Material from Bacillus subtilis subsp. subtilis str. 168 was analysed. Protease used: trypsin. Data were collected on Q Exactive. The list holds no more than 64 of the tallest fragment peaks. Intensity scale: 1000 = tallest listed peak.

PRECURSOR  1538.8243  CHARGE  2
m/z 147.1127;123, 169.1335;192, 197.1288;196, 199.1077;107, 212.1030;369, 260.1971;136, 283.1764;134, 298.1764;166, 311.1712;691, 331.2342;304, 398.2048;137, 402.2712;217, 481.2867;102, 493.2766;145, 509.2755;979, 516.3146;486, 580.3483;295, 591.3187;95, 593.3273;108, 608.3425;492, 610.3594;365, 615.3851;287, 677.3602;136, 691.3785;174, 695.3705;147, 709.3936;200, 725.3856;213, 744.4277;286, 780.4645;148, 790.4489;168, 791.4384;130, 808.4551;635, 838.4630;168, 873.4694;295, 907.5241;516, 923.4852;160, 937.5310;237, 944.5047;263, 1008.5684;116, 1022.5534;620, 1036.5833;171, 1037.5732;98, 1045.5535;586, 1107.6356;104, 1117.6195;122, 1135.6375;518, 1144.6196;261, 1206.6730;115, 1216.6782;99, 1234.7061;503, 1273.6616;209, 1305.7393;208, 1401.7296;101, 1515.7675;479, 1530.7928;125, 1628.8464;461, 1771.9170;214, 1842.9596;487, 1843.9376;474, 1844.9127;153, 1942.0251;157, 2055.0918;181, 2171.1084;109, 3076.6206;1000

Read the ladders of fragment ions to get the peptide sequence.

The 2+ precursor at m/z 1538.8243 corresponds to a neutral mass of 3075.634 Da.

y fragments, read from the C-terminus, starting with one water and one proton (19.018):
y1 147.1127: +128.0949 = K
y2 260.1971: +113.0844 = L/I
y3 331.2342: +71.0371 = A
y4 402.2712: +71.0370 = A
y5 516.3146: +114.0434 = N
y6 615.3851: +99.0705 = V
y7 744.4277: +129.0426 = E
y8 873.4694: +129.0417 = E
y9 944.5047: +71.0353 = A
y10 1045.5535: +101.0488 = T
y11 1144.6196: +99.0661 = V
y12 1273.6616: +129.0420 = E
y13 1401.7296: +128.0680 = Q
y14 1515.7675: +114.0379 = N
y15 1628.8464: +113.0789 = L/I
y16 1771.9170: +143.0706 = E(+14.02)
y17 1842.9596: +71.0426 = A
y18 1942.0251: +99.0655 = V
y19 2055.0918: +113.0667 = L/I
Spacing between the final y ion and MH+: 1021.55 = an unassigned stretch

For the b series, read from the N-terminus and start from a proton (1.007):
b2 197.1288: +196.1215 = possibly P + V
b3 298.1764: +101.0476 = T
b5 509.2755: +211.0991 = possibly N + P
b6 608.3425: +99.0670 = V
b7 695.3705: +87.0280 = S
b8 808.4551: +113.0846 = L/I
b9 907.5241: +99.0690 = V
b10 1022.5534: +115.0293 = D
b11 1135.6375: +113.0841 = L/I
b12 1234.7061: +99.0686 = V
b13 1305.7393: +71.0332 = A

So far the sequence reads [196.1215 Da]T[211.0991 Da]VSLVDLVAE(+14.02)LNQEVTAEEVNAALK, with masses in place of the unread parts. Leu and Ile weigh the same, so both are written L.

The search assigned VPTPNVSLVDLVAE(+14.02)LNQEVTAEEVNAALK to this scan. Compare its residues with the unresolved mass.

- VP: calculated 196.121, observed 196.1215
- PN: calculated 211.096, observed 211.0991
The whole peptide comes to 3075.634 Da, against 3075.634 measured.

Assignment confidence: 90%
Identified fragments: 509.28 b5 | 311.17 internal PNV | 808.46 b8 | 1022.55 b10 | 1045.55 y10 | 1135.64 b11 | 907.52 b9 | 1234.71 b12 | 608.34 b6 | 1842.96 y17 | 516.31 y5 | 1515.77 y14 | 1628.85 y15 | 212.10 internal PN | 610.36 internal PNVSLV | 331.23 y3 | 580.35 a6 | 873.47 y8 | 615.39 y6 | 744.43 y7 | 944.50 y9 | 1144.62 y11 | 402.27 y4 | 1771.92 y16 | 1273.66 y12 | 1305.74 b13 | 197.13 b2 | 169.13 a2 | 2055.09 y19 | 790.45 b8-18 | 298.18 b3 | 1942.03 y18 | 780.46 a8 | 695.37 b7 | 398.20 internal PNVS | 677.36 b7-18 | 260.20 y2 | 791.44 b8-17 | 147.11 y1 | 1117.62 b11-18 | 199.11 internal PT | 1107.64 a11 | 1401.73 y13 | 591.32 b6-17